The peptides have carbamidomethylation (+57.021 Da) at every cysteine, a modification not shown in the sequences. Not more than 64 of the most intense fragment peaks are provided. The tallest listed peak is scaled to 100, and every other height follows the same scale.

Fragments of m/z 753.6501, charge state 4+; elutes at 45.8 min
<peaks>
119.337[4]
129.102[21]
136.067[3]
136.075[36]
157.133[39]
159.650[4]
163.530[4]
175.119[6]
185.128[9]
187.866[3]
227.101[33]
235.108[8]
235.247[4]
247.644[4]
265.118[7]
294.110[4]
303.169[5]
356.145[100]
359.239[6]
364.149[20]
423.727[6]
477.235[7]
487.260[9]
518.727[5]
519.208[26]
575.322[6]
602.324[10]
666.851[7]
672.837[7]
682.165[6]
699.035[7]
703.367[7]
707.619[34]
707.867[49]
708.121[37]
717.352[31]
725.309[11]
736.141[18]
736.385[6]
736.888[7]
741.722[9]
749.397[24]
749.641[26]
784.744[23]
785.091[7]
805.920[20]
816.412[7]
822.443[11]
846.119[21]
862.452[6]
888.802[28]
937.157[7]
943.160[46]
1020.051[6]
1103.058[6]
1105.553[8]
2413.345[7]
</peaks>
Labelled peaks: 136.075 Y immonium, 157.133 a2, 175.119 y1, 185.128 b2, 359.239 y3, 364.149 int(YEA), 477.235 b4, 487.260 y8++, 602.324 y5, 666.851 y22++++, 672.837 y11++, 707.619 y23++++, 707.867 y23++++ 13C, 708.121 y23++++ 13C2, 717.352 y6, 736.888 y12++, 741.722 y18+++, 749.397 prec-NH3++++, 749.641 prec-NH3++++ 13C, 888.802 y22+++, 943.160 y23+++, 1020.051 b17++, 1103.058 y18-H2O++
Peptide call: ALYEALKENEKLHKEIEQKDNEIAR, 0.90
PTMs: none
Molecular formula: C131H215N37O44
Calculated monoisotopic mass: 3010.5724 Da
Share of listed intensity explained: 52%
Bond coverage: 11 of 24
Residues the ladder does not order: A1-L2, A5-K7, E8-H13, E15-E17, Q18-K19, N21-E22, I23-A24

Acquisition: Sample: Homo sapiens. For digestion, trypsin was used. Precursor fragmentation: HCD.